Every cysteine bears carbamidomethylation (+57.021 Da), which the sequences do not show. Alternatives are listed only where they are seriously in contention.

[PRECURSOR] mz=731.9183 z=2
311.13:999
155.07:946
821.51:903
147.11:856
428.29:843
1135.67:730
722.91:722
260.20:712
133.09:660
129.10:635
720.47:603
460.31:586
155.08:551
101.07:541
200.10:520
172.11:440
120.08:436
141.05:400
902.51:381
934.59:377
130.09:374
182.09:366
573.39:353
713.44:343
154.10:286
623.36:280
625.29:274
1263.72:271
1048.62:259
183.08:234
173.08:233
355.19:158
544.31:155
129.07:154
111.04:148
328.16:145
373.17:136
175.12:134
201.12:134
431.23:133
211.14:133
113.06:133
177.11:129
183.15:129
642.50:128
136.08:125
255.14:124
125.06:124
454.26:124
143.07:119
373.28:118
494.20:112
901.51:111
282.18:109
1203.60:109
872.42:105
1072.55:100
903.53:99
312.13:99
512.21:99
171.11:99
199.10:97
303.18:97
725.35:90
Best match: QAQSNLTFLSILK (confidence 99%)
Molecular formula: C66H111N17O20
Mass error: +2.0 ppm
Bond coverage: 10 of 12
Source protein: Dynein axonemal heavy chain 2 (DNAH2, Q9P225)
Position in protein: 331-343
Observed mass: 1461.822 Da
Fragment ions:
147.11,y1
260.20,y2
373.28,y3
460.31,y4
573.39,y5
720.47,y6
821.51,y7
934.59,y8
1135.67,y10
1263.72,y11
200.10,b2
328.16,b3
129.10,y1-H2O
130.09,y1-NH3
623.36,y11-H2O²⁺
182.09,b2-H2O
183.08,b2-NH3
311.13,b3-NH3
512.21,b5-NH3
625.29,b6-NH3
725.35,b7-H2O
872.42,b8-H2O
1072.55,b10-H2O
101.07,a1
172.11,a2
722.91,precursor-H2O²⁺
201.12,internal-LS
120.08,immonium F

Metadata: Sample from Homo sapiens. Conditions of this sample: material: ejaculated spermatozoa. Digestion of the proteins employed trypsin. These are HCD spectra.